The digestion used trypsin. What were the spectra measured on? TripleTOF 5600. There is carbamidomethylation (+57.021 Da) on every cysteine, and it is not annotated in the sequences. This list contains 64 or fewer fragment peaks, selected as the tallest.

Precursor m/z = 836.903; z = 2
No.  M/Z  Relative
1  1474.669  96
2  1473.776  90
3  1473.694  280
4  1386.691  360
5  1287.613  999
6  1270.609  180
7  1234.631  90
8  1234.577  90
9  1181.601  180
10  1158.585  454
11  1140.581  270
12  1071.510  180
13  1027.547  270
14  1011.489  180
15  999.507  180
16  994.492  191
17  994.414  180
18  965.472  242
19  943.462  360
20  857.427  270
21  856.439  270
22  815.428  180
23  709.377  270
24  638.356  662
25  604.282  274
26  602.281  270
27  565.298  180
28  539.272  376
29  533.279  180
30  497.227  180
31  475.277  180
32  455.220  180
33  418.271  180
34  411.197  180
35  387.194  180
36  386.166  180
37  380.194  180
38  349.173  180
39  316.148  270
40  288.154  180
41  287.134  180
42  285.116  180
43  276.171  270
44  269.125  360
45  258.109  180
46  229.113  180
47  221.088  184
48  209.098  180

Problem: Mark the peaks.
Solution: 269.125 b3-H2O, 276.171 y2-H2O, 287.134 b3, 497.227 b5-H2O, 539.272 y4, 602.281 b6, 709.377 y6, 856.439 y7, 943.462 y8, 1071.510 y9, 1287.613 y11, 1386.691 y12, 1473.694 y13

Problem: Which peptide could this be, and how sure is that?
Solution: AQSVESQSFAVNMFK
Chance of being right: 99%

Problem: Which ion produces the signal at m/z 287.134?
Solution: The annotation at m/z 287.134 is b3, which stands for the first 3 residues (AQS), charge 1+.

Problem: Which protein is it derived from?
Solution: Very long-chain specific acyl-CoA dehydrogenase, mitochondrial (acadvl, A0A8C7VKW3), residues 69 to 83 (not unique: other genes encoding it, 1).

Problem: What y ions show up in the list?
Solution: y4, y6, y7, y8, y9, y11, y12 and y13.